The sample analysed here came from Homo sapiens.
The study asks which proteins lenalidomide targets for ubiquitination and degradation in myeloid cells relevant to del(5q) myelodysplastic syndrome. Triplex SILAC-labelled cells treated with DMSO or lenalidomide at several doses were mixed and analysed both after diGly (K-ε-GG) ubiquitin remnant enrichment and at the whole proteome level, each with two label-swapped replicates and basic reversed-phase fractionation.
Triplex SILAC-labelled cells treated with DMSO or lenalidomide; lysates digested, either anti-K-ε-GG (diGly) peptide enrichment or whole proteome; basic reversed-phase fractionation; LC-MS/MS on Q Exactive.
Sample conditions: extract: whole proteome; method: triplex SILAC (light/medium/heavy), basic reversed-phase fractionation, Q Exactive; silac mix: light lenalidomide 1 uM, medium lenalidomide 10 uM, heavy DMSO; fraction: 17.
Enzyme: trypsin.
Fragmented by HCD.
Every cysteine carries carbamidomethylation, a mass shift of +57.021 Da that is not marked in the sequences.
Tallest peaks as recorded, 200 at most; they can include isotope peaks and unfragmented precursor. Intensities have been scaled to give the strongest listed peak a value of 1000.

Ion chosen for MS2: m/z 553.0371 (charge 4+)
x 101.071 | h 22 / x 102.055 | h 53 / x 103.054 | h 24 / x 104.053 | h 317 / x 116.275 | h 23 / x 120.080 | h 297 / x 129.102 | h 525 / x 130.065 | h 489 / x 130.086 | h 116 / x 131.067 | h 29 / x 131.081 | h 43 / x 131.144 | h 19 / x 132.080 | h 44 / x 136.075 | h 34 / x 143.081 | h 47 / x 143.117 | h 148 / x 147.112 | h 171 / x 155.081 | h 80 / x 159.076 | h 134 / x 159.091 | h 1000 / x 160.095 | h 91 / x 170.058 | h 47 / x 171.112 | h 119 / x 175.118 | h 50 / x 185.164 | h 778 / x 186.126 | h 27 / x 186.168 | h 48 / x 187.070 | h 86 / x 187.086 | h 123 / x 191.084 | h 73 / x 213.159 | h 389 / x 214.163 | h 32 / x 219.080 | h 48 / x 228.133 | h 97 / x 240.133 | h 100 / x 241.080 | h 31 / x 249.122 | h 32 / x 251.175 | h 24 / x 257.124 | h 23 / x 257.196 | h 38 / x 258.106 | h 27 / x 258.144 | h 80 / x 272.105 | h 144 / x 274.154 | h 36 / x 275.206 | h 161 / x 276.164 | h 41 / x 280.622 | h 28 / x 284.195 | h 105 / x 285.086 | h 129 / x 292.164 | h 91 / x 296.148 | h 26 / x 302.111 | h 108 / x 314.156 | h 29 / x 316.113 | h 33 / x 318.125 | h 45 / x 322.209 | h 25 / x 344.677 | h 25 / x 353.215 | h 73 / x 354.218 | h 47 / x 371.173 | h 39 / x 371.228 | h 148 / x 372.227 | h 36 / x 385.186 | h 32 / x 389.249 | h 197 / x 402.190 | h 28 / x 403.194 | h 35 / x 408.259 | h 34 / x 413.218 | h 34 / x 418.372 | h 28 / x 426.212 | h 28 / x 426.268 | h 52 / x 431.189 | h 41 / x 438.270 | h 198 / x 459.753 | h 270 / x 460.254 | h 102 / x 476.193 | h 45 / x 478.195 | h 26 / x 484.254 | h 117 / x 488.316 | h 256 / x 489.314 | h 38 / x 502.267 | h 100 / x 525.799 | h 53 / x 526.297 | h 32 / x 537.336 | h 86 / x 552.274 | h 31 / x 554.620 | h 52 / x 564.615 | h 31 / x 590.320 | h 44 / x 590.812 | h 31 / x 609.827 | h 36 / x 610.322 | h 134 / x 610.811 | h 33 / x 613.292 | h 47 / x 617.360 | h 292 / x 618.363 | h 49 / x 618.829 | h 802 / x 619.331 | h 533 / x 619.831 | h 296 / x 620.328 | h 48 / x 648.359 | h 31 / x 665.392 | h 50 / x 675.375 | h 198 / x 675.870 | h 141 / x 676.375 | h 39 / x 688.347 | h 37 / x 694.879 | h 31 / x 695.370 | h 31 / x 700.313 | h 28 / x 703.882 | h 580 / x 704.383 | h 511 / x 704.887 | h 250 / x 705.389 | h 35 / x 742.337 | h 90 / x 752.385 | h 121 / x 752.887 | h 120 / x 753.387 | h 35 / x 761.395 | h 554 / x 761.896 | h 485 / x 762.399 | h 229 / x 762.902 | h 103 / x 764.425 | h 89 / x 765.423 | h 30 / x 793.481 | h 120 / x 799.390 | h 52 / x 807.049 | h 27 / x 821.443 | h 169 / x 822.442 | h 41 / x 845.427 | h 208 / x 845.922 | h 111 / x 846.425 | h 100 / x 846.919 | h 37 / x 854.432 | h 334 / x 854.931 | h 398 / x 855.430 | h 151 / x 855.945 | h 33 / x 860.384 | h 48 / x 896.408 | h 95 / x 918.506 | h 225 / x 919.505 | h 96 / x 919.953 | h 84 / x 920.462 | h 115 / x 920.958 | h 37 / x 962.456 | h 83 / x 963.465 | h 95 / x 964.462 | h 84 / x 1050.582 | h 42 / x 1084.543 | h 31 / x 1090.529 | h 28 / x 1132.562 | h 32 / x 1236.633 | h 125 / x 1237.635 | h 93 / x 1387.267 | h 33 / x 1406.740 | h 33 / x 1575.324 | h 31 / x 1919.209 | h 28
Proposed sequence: IVASMWDGLGEEQKQVYKK
Chance of being right: 99%
Lower-ranked matches: none
Error: -2.5 ppm
Bonds covered: 16 of 18
Protein's organism: Homo sapiens
Fragment annotation:
- y1 +K, 147.112
- y2 +K, 275.206
- y3 +Y, 438.270
- y4 +V, 537.336
- y5 +Q, 665.392
- y6 +K, 793.481
- y8 +EQ, 1050.582
- y8^2, 525.799
- y9^2 +E, 590.320
- y10^2 +G, 618.829
- y11^2 +L, 675.375
- y12 +G, 1406.740
- y12^2, 703.882
- y13^2 +D, 761.395
- y14^2 +W, 854.432
- y15^2 +M, 919.953
- y16^2 +S, 963.465
- b2 +IV, 213.159
- b3 +A, 284.195
- b4 +S, 371.228
- b5 +M, 502.267
- b6 +W, 688.347
- b8 +DG, 860.384
- y1-H2O, 129.102
- y1-NH3, 130.086
- y2-H2O, 257.196
- y5-NH3, 648.359
- y10-H2O^2, 609.827
- y10-NH3^2, 610.322
- y12-H2O^2, 694.879
- y12-NH3^2, 695.370
- y13-H2O^2, 752.385
- y14-H2O^2, 845.427
- b4-H2O, 353.215
- b5-H2O, 484.254
- a2, 185.164
- internal AS-CO, 131.081
- internal VA-CO, 143.117
- internal AS, 159.076
- internal VA, 171.112
- internal GE, 187.070
- internal SM-CO, 191.084
- internal SM, 219.080
- internal VAS-H2O, 240.133
- internal EQ, 258.106
- internal VAS, 258.144
- internal YK, 292.164
- internal WD, 302.111
- internal GEE, 316.113
- internal MW, 318.125
- internal ASMW, 476.193
- imm(Q), 101.071
- imm(E), 102.055
- imm(M), 104.053
- imm(Y), 136.075
- imm(W), 159.091
- imm(W) M+1, 160.095
- a2 M+1, 186.168
- b2 M+1, 214.163
- y8^2 M+1, 526.297
- y10^2 M+1, 619.331
- y10^2 M+2, 619.831
- y10^2 M+3, 620.328
- y12^2 M+1, 704.383
- y12^2 M+2, 704.887
- y12^2 M+3, 705.389
- y13-H2O^2 M+1, 752.887
- y13-H2O^2 M+2, 753.387
- y13^2 M+1, 761.896
- y13^2 M+2, 762.399
- y13^2 M+3, 762.902
- y14-H2O^2 M+1, 845.922
- y14-H2O^2 M+2, 846.425
- y14^2 M+1, 854.931
- y14^2 M+2, 855.430
- y15^2 M+1, 920.462
- y15^2 M+2, 920.958
Likely also present: INQQEEPGFEVITR, 3+, precursor 553.95. Ions: y1 175.118, b2 228.133, y2 276.164, y3 389.249, y4 488.316, b5 613.292, y5 617.360, b6 742.337, y6 764.425, y7 821.443, b8 896.408